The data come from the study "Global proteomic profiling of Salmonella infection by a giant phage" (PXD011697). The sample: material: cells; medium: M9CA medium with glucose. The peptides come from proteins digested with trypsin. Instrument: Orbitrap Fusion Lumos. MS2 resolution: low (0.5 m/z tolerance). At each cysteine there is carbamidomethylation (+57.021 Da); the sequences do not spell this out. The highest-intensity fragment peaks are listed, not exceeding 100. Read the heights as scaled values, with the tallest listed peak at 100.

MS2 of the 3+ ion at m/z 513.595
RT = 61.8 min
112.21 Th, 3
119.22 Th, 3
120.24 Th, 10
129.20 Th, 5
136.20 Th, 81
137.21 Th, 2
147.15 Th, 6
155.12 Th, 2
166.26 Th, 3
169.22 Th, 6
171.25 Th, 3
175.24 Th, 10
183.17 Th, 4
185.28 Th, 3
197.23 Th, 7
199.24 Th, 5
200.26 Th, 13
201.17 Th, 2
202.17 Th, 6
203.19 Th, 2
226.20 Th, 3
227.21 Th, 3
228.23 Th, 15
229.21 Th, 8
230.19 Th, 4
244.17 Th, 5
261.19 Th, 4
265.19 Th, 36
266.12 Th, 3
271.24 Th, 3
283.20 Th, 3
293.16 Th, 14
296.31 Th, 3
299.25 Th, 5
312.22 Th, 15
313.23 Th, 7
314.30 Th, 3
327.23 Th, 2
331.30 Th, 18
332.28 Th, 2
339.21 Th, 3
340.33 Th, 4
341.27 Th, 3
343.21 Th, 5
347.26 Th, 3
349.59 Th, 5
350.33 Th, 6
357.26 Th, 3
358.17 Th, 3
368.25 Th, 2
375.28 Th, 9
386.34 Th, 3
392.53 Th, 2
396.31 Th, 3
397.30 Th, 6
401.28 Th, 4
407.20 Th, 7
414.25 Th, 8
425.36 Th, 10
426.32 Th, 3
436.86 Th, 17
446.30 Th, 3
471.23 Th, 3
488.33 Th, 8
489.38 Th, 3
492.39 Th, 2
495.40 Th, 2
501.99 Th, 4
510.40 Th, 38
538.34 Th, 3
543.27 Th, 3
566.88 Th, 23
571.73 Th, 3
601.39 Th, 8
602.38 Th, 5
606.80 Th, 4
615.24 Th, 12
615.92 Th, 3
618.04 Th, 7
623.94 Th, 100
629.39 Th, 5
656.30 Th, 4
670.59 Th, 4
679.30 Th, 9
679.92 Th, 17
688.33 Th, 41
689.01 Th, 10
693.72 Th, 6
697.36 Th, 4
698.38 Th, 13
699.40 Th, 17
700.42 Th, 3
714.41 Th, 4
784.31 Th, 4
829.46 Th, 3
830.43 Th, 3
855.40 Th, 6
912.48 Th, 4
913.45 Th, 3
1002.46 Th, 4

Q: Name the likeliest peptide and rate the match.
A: {"YENLFAQLNDRR": "99%"}

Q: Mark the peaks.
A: 120.24 -> immonium F, 136.20 -> immonium Y, 175.24 -> y1, 265.19 -> a2, 293.16 -> b2, 331.30 -> y2, 407.20 -> b3, 436.86 -> y7++, 446.30 -> y3, 510.40 -> y8++, 566.88 -> y9++, 623.94 -> y10++, 688.33 -> y11++

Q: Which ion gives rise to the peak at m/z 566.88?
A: The m/z 566.88 peak is y9++, meaning the last 9 residues (LFAQLNDRR), charge 2+.

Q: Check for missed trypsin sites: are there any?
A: 1 altogether: after R11.